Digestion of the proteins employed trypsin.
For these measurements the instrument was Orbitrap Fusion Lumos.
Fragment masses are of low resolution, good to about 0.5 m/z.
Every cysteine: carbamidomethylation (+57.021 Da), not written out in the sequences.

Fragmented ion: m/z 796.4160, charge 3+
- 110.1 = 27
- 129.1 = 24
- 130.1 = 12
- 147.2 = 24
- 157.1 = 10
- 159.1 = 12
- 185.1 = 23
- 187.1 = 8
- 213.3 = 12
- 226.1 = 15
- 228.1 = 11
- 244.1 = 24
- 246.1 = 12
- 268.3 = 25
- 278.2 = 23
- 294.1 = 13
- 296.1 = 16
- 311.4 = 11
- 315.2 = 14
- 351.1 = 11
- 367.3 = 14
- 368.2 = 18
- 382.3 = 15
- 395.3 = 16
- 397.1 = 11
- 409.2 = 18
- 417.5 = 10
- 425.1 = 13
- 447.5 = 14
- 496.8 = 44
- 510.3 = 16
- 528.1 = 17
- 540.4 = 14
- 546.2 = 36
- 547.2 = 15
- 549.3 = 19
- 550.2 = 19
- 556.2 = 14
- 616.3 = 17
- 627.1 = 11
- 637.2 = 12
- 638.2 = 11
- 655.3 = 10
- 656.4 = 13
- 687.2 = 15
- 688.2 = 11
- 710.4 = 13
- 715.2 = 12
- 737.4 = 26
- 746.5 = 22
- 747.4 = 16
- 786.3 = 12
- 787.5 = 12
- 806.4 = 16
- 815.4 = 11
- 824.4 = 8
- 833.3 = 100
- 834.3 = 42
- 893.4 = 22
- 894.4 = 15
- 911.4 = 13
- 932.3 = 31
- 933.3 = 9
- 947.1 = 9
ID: (-17.03)-QAIVDKVSSVSSSALVSSLHMMK
P(correct): 99%
Runners-up: none close
Modifications: cyclisation to pyroglutamate on the N-terminus; Theoretical neutral mass: 2386.2236 Da; Precursor mass error: +1.1 ppm; Matched intensity: 48%; Backbone bonds with an ion: 14 of 22; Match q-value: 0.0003; Order not fixed by the main ion series: Q1-I3, K6-V7, V10-S11, S12-L15, S18-L19
Interpreted peaks:
- 110.1 = 27 imm. H
- 129.1 = 24 y1-H2O
- 130.1 = 12 none
- 147.2 = 24 y1
- 157.1 = 10 none
- 159.1 = 12 none
- 185.1 = 23 none
- 187.1 = 8 none
- 213.3 = 12 none
- 226.1 = 15 none
- 228.1 = 11 none
- 244.1 = 24 none
- 246.1 = 12 none
- 268.3 = 25 none
- 278.2 = 23 y2
- 294.1 = 13 none
- 296.1 = 16 b3
- 311.4 = 11 none
- 315.2 = 14 none
- 351.1 = 11 none
- 367.3 = 14 none
- 368.2 = 18 none
- 382.3 = 15 none
- 395.3 = 16 b4
- 397.1 = 11 none
- 409.2 = 18 y3
- 417.5 = 10 none
- 425.1 = 13 none
- 447.5 = 14 none
- 496.8 = 44 none
- 510.3 = 16 b5
- 528.1 = 17 none
- 540.4 = 14 none
- 546.2 = 36 y4
- 547.2 = 15 y4 M+1
- 549.3 = 19 b11(2+)
- 550.2 = 19 none
- 556.2 = 14 none
- 616.3 = 17 none
- 627.1 = 11 none
- 637.2 = 12 none
- 638.2 = 11 none
- 655.3 = 10 none
- 656.4 = 13 none
- 687.2 = 15 none
- 688.2 = 11 none
- 710.4 = 13 none
- 715.2 = 12 none
- 737.4 = 26 b7
- 746.5 = 22 y6
- 747.4 = 16 none
- 786.3 = 12 none
- 787.5 = 12 none
- 806.4 = 16 b8-H2O
- 815.4 = 11 y7-H2O
- 824.4 = 8 b8
- 833.3 = 100 y7
- 834.3 = 42 y7 M+1
- 893.4 = 22 b9-H2O
- 894.4 = 15 b9-H2O M+1
- 911.4 = 13 b9
- 932.3 = 31 y8
- 933.3 = 9 y8 M+1
- 947.1 = 9 none